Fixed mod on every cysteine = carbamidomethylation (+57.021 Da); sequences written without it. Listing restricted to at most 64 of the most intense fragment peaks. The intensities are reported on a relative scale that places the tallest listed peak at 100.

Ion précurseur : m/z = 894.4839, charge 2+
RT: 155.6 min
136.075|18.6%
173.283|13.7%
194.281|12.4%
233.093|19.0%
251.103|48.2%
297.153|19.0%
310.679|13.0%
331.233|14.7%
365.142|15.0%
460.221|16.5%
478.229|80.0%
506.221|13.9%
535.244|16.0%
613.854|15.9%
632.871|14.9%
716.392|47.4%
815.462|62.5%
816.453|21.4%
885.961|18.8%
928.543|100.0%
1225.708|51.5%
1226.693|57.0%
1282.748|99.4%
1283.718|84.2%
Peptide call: LGGN(deam)YGPTVLVQQEALK
Probability correct: 0.90
Precursor error: +3.8 ppm | Intensity explained: 60% | From protein: Branched-chain-amino-acid aminotransferase, mitochondrial (BCAT2, O15382) | Location: 230-246 | Species: Homo sapiens | Order not fixed by the main ion series: L1-Y5, P7-V9, Q12-E14, A15-K17
Interpreted peaks:
immonium Y	136.075
y3	331.233
a5	478.229
b5	506.221
y12-H2O²⁺	632.871
y6	716.392
y7	815.462
parent-NH3²⁺	885.961
y8	928.543
y11	1225.708
y12	1282.748

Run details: Sample from Homo sapiens. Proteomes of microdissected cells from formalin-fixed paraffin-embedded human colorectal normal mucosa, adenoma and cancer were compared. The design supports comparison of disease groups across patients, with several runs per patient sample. Sample conditions: material: colorectal tissue, microdissected cells (FFPE); clinical group: adenoma. The peptides result from digestion with trypsin. Which fragmentation method? HCD.